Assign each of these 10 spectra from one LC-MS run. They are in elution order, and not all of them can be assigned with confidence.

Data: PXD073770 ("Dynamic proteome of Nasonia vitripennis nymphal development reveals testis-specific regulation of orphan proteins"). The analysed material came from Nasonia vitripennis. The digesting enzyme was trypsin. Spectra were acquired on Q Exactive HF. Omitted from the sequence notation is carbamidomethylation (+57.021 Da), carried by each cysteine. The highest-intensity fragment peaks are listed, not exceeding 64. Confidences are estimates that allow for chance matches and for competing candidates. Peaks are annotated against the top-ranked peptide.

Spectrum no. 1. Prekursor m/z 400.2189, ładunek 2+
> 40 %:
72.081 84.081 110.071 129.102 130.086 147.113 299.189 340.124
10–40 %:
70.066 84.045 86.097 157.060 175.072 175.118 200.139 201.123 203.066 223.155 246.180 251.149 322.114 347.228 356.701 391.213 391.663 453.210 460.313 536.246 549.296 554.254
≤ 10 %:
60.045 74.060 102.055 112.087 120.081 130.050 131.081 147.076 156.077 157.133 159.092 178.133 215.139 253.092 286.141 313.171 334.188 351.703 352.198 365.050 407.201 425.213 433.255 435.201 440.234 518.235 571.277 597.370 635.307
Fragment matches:
  147.113 y1 +K
  246.180 y2 +V
  347.228 y3 +T
  460.313 y4 +I
  597.370 y5 +H
  299.189 y5(2+)
  356.701 y6(2+) +D
  203.066 b2 +SD
  340.124 b3 +H
  453.210 b4 +I
  554.254 b5 +T
  129.102 y1-H2O
  130.086 y1-NH3
  322.114 b3-H2O
  435.201 b4-H2O
  536.246 b5-H2O
  635.307 b6-H2O
  60.045 a1
  175.072 a2
  425.213 a4
  391.213 p-H2O(2+)
  201.123 internal TV
  215.139 internal IT
  223.155 internal HI-CO
  251.149 internal HI
  253.092 internal DH
  334.188 internal HIT-H2O
  352.198 internal HIT
  72.081 Imm-V
  74.060 Imm-T
  84.081 Imm-K-NH3
  86.097 Imm-L/I
  110.071 Imm-H
Putative peptide: SDHITVK
Confidence: firm
Other candidates: none found
Chemical formula: C34H58N10O12 | Explained intensity: 83% | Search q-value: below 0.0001

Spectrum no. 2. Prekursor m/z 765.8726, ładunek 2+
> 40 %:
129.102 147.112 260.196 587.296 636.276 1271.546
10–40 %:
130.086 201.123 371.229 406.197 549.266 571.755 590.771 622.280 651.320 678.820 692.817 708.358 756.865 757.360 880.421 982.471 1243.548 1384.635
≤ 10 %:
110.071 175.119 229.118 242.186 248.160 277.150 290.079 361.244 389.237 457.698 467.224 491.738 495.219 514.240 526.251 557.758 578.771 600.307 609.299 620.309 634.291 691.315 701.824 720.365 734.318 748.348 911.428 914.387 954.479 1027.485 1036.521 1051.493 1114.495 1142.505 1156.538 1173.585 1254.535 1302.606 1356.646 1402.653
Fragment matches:
  147.112 y1 +K
  260.196 y2 +L
  389.237 y3 +E
  549.266 y4 +C
  620.309 y5 +A
  880.421 y7 +PY
  1036.521 y8 +R
  1173.585 y9 +H
  587.296 y9(2+)
  708.358 y11(2+) +LE
  229.118 b2 +DL
  495.219 b4 +EH
  651.320 b5 +R
  911.428 b7 +PY
  982.471 b8 +A
  491.738 b8(2+)
  1142.505 b9 +C
  571.755 b9(2+)
  1271.546 b10 +E
  636.276 b10(2+)
  1384.635 b11 +L
  692.817 b11(2+)
  129.102 y1-H2O
  130.086 y1-NH3
  242.186 y2-H2O
  371.229 y3-H2O
  634.291 b5-NH3
  201.123 a2
  467.224 a4
  954.479 a8
  1243.548 a10
  756.865 p-H2O(2+)
  757.360 p-NH3(2+)
  290.079 internal CE
  734.318 internal PYACEL
  110.071 Imm-H
Putative peptide: DLEHRPYACELK
Confidence: firm
Other candidates: none found
Chemical formula: C66H103N19O21S | Explained intensity: 79% | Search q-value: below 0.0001

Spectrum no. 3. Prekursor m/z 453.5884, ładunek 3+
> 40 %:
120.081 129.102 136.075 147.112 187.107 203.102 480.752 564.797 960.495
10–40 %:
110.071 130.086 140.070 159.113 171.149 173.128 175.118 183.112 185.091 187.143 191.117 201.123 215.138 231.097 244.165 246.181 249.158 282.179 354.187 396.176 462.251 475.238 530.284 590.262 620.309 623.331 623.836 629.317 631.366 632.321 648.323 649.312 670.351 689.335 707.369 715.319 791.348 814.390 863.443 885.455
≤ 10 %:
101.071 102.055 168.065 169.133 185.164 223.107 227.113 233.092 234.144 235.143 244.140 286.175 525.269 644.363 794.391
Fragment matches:
  147.112 y1 +K
  246.181 y2 +V
  462.251 y4 +SE
  648.323 y6 +DA
  863.443 y8 +SK
  960.495 y9 +P
  480.752 y9(2+)
  530.284 y10(2+) +V
  623.331 y12(2+) +SV
  201.123 b2 +LS
  129.102 y1-H2O
  130.086 y1-NH3
  183.112 b2-H2O
  282.179 b3-H2O
  173.128 a2
  286.175 internal SVV
  102.055 Imm-E
  623.836 y12(2+) isotope
Putative peptide: LSVVPSKDASEVK
Confidence: firm
Other candidates: none found
Chemical formula: C59H103N15O21 | Explained intensity: 38% | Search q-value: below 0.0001
Further peaks fit a co-eluting peptide: TESRPVVDNWR, 3+, precursor 453.56. Ions: y1 175.118, b2 231.097, y3 475.238, y4 590.262, b6 670.351, y5 689.335, y7 885.455

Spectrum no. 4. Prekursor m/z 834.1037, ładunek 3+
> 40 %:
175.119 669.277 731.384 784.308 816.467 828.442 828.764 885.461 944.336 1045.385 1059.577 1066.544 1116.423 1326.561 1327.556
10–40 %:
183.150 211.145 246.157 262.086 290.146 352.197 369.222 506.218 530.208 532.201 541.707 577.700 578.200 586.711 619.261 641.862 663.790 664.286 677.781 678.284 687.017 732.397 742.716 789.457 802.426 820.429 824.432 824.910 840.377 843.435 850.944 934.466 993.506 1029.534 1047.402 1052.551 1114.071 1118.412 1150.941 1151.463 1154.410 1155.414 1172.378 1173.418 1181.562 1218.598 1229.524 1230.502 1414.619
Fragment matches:
  175.119 y1 +R
  369.222 y3 +PP
  731.384 y7
  1218.598 y11
  641.862 b12(2+)
  885.461 b16(2+)
  1066.544 b20(2+)
  352.197 y3-NH3
  1029.534 y18-NH3(2+)
Putative peptide: GISPAPHRPVNRPQFDGSAFPPR
Confidence: tentative
Other candidates: none found
Further peaks fit a co-eluting peptide: TPCDQAHDCSPLATCDYSEDR, 3+, precursor 833.33. Ions: y2 290.146, y4 506.218, y6 784.308, y7 944.336, y8 1045.385, y9 1116.423, y11 1326.561

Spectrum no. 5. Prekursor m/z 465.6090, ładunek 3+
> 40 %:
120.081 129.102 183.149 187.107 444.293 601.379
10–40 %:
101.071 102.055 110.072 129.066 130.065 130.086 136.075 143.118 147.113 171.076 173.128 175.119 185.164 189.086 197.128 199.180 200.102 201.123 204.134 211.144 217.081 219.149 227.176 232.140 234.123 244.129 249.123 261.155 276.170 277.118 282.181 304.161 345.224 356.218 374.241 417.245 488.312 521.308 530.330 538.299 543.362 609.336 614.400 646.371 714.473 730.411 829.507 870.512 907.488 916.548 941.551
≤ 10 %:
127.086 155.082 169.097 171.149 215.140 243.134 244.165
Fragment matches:
  175.119 y1 +R
  232.140 y2 +G
  345.224 y3 +L
  444.293 y4 +V
  543.362 y5 +V
  614.400 y6 +A
  870.512 y9 +GAQ
  941.551 y10 +A
  244.129 b3 +SGV
  101.071 Imm-Q
Putative peptide: SGVPIAGAQAVVLGR
Confidence: firm
Other candidates: none found
Chemical formula: C61H107N19O18 | Explained intensity: 19% | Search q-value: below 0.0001

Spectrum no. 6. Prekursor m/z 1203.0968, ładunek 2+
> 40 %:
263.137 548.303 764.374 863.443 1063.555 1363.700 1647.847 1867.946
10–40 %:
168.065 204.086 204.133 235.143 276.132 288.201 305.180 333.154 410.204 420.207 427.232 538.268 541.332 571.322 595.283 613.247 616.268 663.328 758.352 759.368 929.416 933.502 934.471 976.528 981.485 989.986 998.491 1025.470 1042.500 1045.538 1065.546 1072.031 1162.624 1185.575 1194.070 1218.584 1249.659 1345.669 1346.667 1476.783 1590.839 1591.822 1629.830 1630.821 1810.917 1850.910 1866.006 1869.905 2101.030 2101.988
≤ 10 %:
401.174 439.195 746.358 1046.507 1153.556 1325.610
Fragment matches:
  204.133 y2 +GK
  305.180 y3 +T
  420.207 y4 +D
  548.303 y5 +K
  663.328 y6 +D
  764.374 y7 +T
  863.443 y8 +V
  976.528 y9 +I
  1063.555 y10 +S
  1162.624 y11 +V
  1249.659 y12 +S
  1363.700 y13 +N
  1476.783 y14 +I
  1590.839 y15 +N
  1647.847 y16 +G
  1810.917 y17 +Y
  1867.946 y18 +G
  934.471 y18(2+)
  998.491 y19(2+) +Q
  1072.031 y20(2+) +F
  1153.556 y21(2+) +Y
  263.137 b2 +VY
  410.204 b3 +F
  538.268 b4 +Q
  595.283 b5 +G
  758.352 b6 +Y
  929.416 b8 +GN
  1042.500 b9 +I
  2101.030 b19
  746.358 y7-H2O
  1045.538 y10-H2O
  1345.669 y13-H2O
  1346.667 y13-NH3
  1629.830 y16-H2O
  1630.821 y16-NH3
  1850.910 y18-NH3
  989.986 y19-NH3(2+)
  1025.470 b9-NH3
  1325.610 b12-NH3
  235.143 a2
  276.132 internal FQ
  333.154 internal FQG
  439.195 internal YFQ
Putative peptide: VYFQGYGNINSVSIVTDKDTGK
Confidence: good
Other candidates: none found
Chemical formula: C107H165N27O36 | Explained intensity: 79% | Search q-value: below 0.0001 | Protein match: RRM domain-containing protein (100123675, A0A7M7PZM6) | Organism: Nasonia vitripennis

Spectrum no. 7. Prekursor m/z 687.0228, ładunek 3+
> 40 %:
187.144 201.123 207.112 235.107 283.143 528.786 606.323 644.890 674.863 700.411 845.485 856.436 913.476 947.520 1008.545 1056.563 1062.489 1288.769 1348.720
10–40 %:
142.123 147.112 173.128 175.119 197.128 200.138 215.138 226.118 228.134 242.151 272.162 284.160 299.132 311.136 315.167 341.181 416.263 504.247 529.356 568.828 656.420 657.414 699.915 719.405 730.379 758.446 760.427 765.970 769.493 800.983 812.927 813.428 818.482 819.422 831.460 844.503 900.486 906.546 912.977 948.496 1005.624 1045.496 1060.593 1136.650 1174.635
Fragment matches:
  175.119 y1 +R
  416.263 y3 +QL
  657.414 y5 +QI
  758.446 y6 +T
  845.485 y7 +S
  1008.545 y8 +Y
  1136.650 y9 +K
  568.828 y9(2+)
  1348.720 y11 +PD
  674.863 y11(2+)
  812.927 y13(2+) +FE
  856.436 y14(2+) +S
  912.977 y15(2+) +L
  948.496 y16(2+) +A
  235.107 b2 +YA
  730.379 y12-H2O(2+)
  207.112 a2
  272.162 internal ALS
  341.181 internal PDK
  504.247 internal PDKY
  813.428 y13(2+) isotope
  913.476 y15(2+) isotope
Putative peptide: YALSFEPDKYSTQIQLR
Confidence: firm
Other candidates: none found
Chemical formula: C94H143N23O29 | Explained intensity: 39% | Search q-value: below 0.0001
Further peaks fit a co-eluting peptide: LTSASALQPSVVHITGPLIR, 3+, precursor 687.40. Ions: b2 215.138, y7 769.493, y8 906.546, y9 1005.624, y12 1288.769

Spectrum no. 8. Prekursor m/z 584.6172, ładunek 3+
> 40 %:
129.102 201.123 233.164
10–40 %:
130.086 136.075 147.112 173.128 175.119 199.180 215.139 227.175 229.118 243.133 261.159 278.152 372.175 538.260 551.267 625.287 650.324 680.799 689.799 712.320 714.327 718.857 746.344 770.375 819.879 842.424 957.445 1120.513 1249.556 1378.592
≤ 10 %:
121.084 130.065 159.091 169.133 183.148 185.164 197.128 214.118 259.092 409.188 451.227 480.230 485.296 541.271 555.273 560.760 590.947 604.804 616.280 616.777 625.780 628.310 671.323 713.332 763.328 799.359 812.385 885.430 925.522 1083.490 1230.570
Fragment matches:
  147.112 y1 +K
  278.152 y2 +M
  409.188 y3 +M
  480.230 y4 +A
  551.267 y5 +A
  714.327 y6 +Y
  842.424 y7 +K
  957.445 y8 +D
  1120.513 y9 +Y
  560.760 y9(2+)
  1249.556 y10 +E
  625.287 y10(2+)
  1378.592 y11 +E
  689.799 y11(2+)
  746.344 y12(2+) +L
  819.879 y13(2+) +F
  261.159 b2 +IF
  129.102 y1-H2O
  130.086 y1-NH3
  616.280 y10-H2O(2+)
  680.799 y11-H2O(2+)
  233.164 a2
  215.139 internal LE-CO
  243.133 internal LE
  259.092 internal EE
  372.175 internal LEE
  136.075 Imm-Y
  616.777 y10-H2O(2+) isotope
Putative peptide: IFLEEYDKYAAMMK
Confidence: firm
Other candidates: none found
Chemical formula: C81H122N16O23S2 | Explained intensity: 60% | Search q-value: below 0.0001 | Protein match: Eukaryotic translation initiation factor 3 subunit A (100116055, A0A7M7GFH7) | Organism: Nasonia vitripennis

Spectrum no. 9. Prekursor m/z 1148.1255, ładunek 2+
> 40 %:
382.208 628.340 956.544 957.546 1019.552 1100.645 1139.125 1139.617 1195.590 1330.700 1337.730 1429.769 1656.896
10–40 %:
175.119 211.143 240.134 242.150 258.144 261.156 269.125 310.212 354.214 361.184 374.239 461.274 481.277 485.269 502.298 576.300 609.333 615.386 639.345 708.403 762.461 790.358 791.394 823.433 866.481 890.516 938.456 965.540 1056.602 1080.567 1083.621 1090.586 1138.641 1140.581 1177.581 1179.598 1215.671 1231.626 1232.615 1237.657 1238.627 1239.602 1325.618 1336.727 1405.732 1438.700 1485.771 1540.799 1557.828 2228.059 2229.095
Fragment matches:
  261.156 y2 +NK
  374.239 y3 +L
  502.298 y4 +Q
  615.386 y5 +L
  890.516 y7 +QF
  1100.645 y9 +PI
  1215.671 y10 +D
  1330.700 y11 +D
  1429.769 y12 +V
  1557.828 y13 +Q
  1656.896 y14 +V
  1019.552 y18(2+)
  258.144 b2 +EK
  639.345 b6
  965.540 b9 +VQV
  1080.567 b10 +D
  1195.590 b11 +D
  1405.732 b13 +PI
  485.269 y4-NH3
  1083.621 y9-NH3
  1540.799 y13-NH3
  240.134 b2-H2O
  1177.581 b11-H2O
  1139.125 p-H2O(2+)
  1139.617 p-NH3(2+)
  211.143 internal PI
  242.150 internal IQ
  269.125 internal PGN
  382.208 internal PGNI
  481.277 internal PGNIV
  609.333 internal PGNIVQ
Putative peptide: EKPGNIVQVDDPIQFLQLNK
Confidence: firm
Other candidates: none found
Chemical formula: C103H167N27O32 | Explained intensity: 56% | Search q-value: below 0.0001 | Protein match: Coatomer subunit beta (100114081, A0A7M7GBU4) | Organism: Nasonia vitripennis

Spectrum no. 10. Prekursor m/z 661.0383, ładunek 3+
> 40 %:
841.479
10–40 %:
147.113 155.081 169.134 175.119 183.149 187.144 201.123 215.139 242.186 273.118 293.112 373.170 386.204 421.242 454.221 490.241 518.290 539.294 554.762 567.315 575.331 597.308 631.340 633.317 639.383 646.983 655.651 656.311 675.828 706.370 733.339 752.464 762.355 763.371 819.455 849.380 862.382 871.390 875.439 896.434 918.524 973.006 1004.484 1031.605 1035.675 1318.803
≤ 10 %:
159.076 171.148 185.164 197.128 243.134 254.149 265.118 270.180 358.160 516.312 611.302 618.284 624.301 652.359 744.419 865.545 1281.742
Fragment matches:
  147.113 y1 +K
  516.312 y4 +QIQ
  631.340 y5 +D
  744.419 y6 +I
  841.479 y7 +P
  421.242 y7(2+)
  159.076 b2 +SA
  273.118 b3 +N
  386.204 b4 +L
  652.359 b7-NH3
  270.180 internal GIV
  373.170 internal VGTD
  567.315 internal PIDQI
Putative peptide: SANLLGIVGTDVPIDQIQK
Confidence: good
Other candidates: none found
Chemical formula: C87H149N23O29 | Explained intensity: 26% | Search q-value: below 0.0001